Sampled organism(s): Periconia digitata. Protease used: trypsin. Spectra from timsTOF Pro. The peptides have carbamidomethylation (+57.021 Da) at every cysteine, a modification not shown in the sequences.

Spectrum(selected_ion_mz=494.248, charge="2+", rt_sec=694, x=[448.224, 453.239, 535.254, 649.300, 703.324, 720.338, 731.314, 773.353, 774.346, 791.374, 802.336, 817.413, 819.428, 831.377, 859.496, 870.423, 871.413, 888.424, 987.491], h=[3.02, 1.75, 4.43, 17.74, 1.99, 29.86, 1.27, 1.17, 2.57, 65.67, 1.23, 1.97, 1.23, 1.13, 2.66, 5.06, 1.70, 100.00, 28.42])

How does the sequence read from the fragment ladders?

The 2+ precursor at m/z 494.248 corresponds to a neutral mass of 986.481 Da.

y ions in order from the C-terminus, measured from water plus a proton (19.018):
y? 448.224: +429.206 = a gap (residues unknown)
y? 535.254: +87.030 = S
y? 649.300: +114.046 = N
y? 720.338: +71.038 = A
y? 791.374: +71.036 = A
y? 888.424: +97.050 = P
Taking the last y ion from MH+ leaves 99.06 = V

Putting the steps together: VPAANS[429.206 Da]. This is not a full sequence.

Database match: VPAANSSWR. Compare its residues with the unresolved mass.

SWR accounts for the 429.206 gap (calc. 429.212).
Calculated mass 986.493 Da; observed 986.481 Da.

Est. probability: 99%
Identified fragments: 448.224 is y(3) | 453.239 is b(5) | 535.254 is y(4) | 649.300 is y(5) | 703.324 is y(6)-NH3 | 720.338 is y(6) | 773.353 is y(7)-H2O | 774.346 is y(7)-NH3 | 791.374 is y(7) | 870.423 is y(8)-H2O | 871.413 is y(8)-NH3 | 888.424 is y(8) | 987.491 is parent